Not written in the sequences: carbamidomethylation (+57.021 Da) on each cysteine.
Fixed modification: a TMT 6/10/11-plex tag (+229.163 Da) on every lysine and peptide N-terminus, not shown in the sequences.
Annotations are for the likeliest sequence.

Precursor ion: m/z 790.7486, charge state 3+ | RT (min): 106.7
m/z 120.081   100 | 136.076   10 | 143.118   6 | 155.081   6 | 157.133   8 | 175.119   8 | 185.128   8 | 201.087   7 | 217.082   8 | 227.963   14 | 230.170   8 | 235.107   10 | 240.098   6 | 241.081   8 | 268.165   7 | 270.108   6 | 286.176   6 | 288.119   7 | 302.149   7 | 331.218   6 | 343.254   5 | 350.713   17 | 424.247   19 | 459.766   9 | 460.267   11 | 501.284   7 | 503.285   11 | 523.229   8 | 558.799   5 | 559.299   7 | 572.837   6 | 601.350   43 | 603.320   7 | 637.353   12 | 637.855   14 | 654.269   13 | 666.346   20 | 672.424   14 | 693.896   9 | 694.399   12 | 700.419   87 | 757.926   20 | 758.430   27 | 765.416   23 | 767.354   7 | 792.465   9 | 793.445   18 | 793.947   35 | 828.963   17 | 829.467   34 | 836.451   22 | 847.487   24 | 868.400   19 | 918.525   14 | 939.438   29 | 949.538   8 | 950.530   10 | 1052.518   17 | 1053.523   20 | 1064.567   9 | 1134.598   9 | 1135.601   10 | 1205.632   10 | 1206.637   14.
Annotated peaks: y1 +R 175.119, y4 +CST 523.229, y5 +M 654.269, y6 +I 767.354, y7 +T 868.400, y8 +A 939.438, y9 +L 1052.518, b1 +T 331.218, b4 +VGN 601.350, b5 +V 700.419, b6 +F 847.487, b7 +A 918.525, b9 +TD 1134.598, b10 +A 1205.632, a5 672.424, int(AI-CO) 157.133, int(AI) 185.128, int(TD) 217.082, int(LAT-H2O) 268.165, int(ATD-H2O) 270.108, int(LAT) 286.176, int(ATD) 288.119, Imm-F 120.081, tag ion 230.170, y9 iso1 1053.523, b9 iso1 1135.601, b10 iso1 1206.637
Putative peptide: TVGNVFATDAILATIMCSTR (prob. 99%)
Modifications: only the fixed ones
Chemical formula: C99[13C]4H173N26[15N]O32S2
Precursor mass error: -1.9 ppm
Explained intensity: 52%
Bond coverage: 14 of 19
Protein match: Eukaryotic translation initiation factor 3 subunit D-1 (eIF3d1, Q9VCK0)
Observed mass: 2369.224 Da
Order not shown by the fragments: V2-N4, T8-D9, C17-T19

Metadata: The sample comes from Drosophila melanogaster. Experimental condition: material: embryos; time: 18-24 h after egg laying; extract: anti-HA immunoprecipitation; mixed conditions: BRWD3-HA IP and Oregon-R control IP, 3 replicates each. Peptides were produced with trypsin as the protease. The fragmentation method was HCD, and the measurements were made on Orbitrap Fusion.